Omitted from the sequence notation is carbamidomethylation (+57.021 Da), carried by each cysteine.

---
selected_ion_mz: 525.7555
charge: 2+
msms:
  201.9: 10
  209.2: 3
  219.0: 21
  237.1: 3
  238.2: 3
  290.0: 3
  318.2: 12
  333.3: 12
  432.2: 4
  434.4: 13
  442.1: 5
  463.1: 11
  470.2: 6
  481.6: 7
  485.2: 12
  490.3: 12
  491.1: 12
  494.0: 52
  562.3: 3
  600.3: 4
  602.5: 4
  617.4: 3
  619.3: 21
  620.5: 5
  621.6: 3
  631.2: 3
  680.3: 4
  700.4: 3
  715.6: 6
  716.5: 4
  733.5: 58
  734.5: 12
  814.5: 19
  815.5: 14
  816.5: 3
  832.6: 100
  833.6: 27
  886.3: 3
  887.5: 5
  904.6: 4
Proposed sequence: AM(ox)VNGQTWK
Certainty: almost certain, 99%
Close rivals: none in contention
Mods: oxidation on M2
Molecular formula: C45H71N13O14S
Monoisotopic mass: 1049.4964 Da
Precursor mass error: +0.0 ppm
Share of listed intensity explained: 67%
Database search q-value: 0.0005
Order not fixed by the main ion series: none
Annotated peaks:
y2 333.3
y3 434.4
y4 562.3
y5 619.3
y6 733.5
y7 832.6
y8²⁺ 490.3
b2 219.0
b3 318.2
b4 432.2
b6 617.4
b8 904.6
y7-H2O 814.5
b6-NH3 600.3
b7-H2O 700.4
b8-H2O 886.3
b8-NH3 887.5
y5 iso1 620.5
y6 iso1 734.5
y7 iso1 833.6

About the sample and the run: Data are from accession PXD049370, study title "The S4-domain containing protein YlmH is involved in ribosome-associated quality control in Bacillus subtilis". The sample was sourced from Bacillus subtilis subsp. subtilis str. 168. Proteolysis was carried out with trypsin. The experiment used Q Exactive Plus as its mass spectrometer. Fragment masses are of low resolution, good to about 0.5 m/z.